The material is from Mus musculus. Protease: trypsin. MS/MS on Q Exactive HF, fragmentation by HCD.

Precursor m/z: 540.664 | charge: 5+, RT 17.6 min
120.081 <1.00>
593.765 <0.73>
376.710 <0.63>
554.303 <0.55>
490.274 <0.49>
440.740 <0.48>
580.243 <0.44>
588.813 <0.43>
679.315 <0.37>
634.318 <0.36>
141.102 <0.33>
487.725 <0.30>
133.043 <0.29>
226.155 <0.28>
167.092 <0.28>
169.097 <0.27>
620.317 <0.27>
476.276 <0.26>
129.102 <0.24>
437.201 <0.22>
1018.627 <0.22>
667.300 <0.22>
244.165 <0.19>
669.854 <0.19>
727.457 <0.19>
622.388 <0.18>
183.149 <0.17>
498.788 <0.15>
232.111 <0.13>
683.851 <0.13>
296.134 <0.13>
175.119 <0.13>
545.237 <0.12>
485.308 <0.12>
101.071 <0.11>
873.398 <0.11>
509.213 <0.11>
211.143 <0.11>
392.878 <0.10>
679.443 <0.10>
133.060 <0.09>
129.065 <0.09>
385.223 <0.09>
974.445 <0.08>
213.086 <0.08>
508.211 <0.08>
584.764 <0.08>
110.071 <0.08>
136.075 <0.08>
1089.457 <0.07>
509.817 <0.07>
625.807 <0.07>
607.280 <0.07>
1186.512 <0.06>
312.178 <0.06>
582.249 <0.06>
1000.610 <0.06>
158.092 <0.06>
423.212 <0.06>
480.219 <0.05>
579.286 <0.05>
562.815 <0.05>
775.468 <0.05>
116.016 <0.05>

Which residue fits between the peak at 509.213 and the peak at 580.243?
Observed 71.030, residue mass 71.037, matched to alanine (A).

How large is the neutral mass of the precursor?
2698.284 Da, i.e. (m/z − 1.00728) × 5.

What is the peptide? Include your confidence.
{"RGGRPLDQVQC(+57.02)VFPDTH(+57.02)VAC(+57.02)SSR": 0.90}

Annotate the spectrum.
101.071: Q immonium
110.071: H immonium
120.081: F immonium
133.043: C(cam) immonium
158.092: y(1)-NH3
175.119: y(1)
183.149: internal PL-CO
211.143: internal PL
213.086: internal PD
296.134: internal TH(+57.02)
376.710: b(7)++
423.212: b(11)+++
437.201: y(7)++
440.740: b(8)++
487.725: y(8)++
490.274: b(9)++
508.211: internal PDTH(+57.02)
509.213: y(4)
545.237: y(9)++
554.303: b(10)++
580.243: y(5)
584.764: y(10)-H2O++
593.765: y(10)++
607.280: y(15)+++
625.807: b(11)-NH3++
634.318: b(11)++
667.300: y(11)++
679.315: y(6)
683.851: b(12)++
873.398: y(7)
974.445: y(8)
1186.512: y(10)

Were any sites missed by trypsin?
1, on the C-terminal side of R1.